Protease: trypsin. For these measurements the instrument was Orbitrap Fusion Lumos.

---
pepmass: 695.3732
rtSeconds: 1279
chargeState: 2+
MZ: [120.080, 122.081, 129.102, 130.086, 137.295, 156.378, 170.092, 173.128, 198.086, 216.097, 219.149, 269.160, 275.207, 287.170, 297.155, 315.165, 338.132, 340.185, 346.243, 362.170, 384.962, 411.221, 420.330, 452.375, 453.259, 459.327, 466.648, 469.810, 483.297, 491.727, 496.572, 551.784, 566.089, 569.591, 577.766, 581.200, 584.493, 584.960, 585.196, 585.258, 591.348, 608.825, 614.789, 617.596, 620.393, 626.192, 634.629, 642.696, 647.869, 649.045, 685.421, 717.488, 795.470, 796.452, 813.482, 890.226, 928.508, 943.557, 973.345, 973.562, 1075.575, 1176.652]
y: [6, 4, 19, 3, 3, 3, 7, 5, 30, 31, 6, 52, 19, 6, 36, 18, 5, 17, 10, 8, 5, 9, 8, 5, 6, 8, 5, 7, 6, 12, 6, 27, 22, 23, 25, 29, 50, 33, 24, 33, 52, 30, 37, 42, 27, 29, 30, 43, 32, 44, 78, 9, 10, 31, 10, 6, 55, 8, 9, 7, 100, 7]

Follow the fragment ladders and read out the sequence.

Precursor record: m/z 695.3732 | charge 2+ | neutral mass 1388.732 Da.

Reading the y ions from the C-terminus, with water plus a proton (19.018) as the start:
y2 275.207: +256.189 = perhaps K + K
y3 346.243: +71.036 = A
y4 459.327: +113.084 = L/I
y6 685.421: +226.094 = a mass that would fit E + P
y7 813.482: +128.061 = Q
y8 928.508: +115.026 = D
y9 1075.575: +147.067 = F
Mass difference, last y ion to MH+: 314.16 = a mass that would fit K + W

Start at 1.007 (a proton) and follow the b series from the N-terminus:
b 216.097: +215.090 = a mass that would fit N + T, or Q + S
b 315.165: +99.068 = V

So far the sequence reads [215.090 Da]VFDQ[226.094 Da]LA[256.189 Da], with masses in place of the unread parts. Read L as L or I.

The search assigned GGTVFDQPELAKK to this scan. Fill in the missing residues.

GGT accounts for the 215.090 gap (calc. 215.091).
PE accounts for the 226.094 gap (calc. 226.095).
KK accounts for the 256.189 gap (calc. 256.190).
Whole peptide: calculated 1388.730 Da, measured 1388.732.

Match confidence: 99%
Peaks accounted for: {"Imm-F": 120.08, "y1-H2O": 129.10, "y1-NH3": 130.09, "b3-H2O": 198.09, "b3": 216.10, "y2": 275.21, "a4": 287.17, "b4-H2O": 297.16, "b4": 315.17, "int. PEL": 340.19, "y3": 346.24, "int. VFD": 362.17, "int. PELA": 411.22, "y4": 459.33, "y6": 685.42, "y7-H2O": 795.47, "y7-NH3": 796.45, "y7": 813.48, "y8": 928.51, "y9": 1075.58}